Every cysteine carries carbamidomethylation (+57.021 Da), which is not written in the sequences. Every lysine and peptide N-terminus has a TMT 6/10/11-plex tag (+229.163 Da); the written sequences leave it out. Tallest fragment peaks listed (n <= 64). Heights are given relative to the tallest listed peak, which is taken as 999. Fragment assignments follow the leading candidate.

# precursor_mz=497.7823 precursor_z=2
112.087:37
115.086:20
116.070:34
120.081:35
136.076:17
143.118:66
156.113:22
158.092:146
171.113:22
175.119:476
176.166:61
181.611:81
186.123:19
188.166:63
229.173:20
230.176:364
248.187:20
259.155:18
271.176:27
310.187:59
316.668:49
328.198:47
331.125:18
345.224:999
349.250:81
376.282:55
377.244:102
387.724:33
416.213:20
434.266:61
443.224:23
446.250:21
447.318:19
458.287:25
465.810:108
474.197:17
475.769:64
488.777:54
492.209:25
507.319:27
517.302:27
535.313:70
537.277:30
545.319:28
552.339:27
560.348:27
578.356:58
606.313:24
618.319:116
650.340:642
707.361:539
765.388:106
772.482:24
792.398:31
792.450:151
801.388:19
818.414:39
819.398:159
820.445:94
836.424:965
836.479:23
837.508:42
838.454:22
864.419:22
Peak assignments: 175.12: y1 +R; 345.22: y3 +GI; 618.32: y6 +GTD; 377.24: b1 +F; 434.27: b2 +G; 535.31: b3 +T; 650.34: b4 +D; 707.36: b5 +G; 820.45: b6 +I; 158.09: y1-NH3; 271.18: y2-NH3; 328.20: y3-NH3; 443.22: y4-NH3; 517.30: b3-H2O; 349.25: a1; 507.32: a3; 792.45: a6; 488.78: prec-H2O^2; 143.12: int(GI-CO); 171.11: int(GI); 331.13: int(GTDG); 112.09: imm R-NH3; 120.08: imm F
Likeliest peptide: FGTDGIR
ID confidence: highly likely
Not ruled out: n/a
Formula: C41[13C]4H72N11[15N]O13 | Precursor neutral mass: 993.550 Da

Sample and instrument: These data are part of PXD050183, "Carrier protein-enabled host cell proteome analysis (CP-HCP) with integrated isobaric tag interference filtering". The sample under study is from Escherichia coli. Experimental condition: strain: DH5-alpha; material: cell lysate digest; medium: LB broth. The sample was digested using trypsin. The instrument in this experiment was Orbitrap Fusion; ions were fragmented by HCD.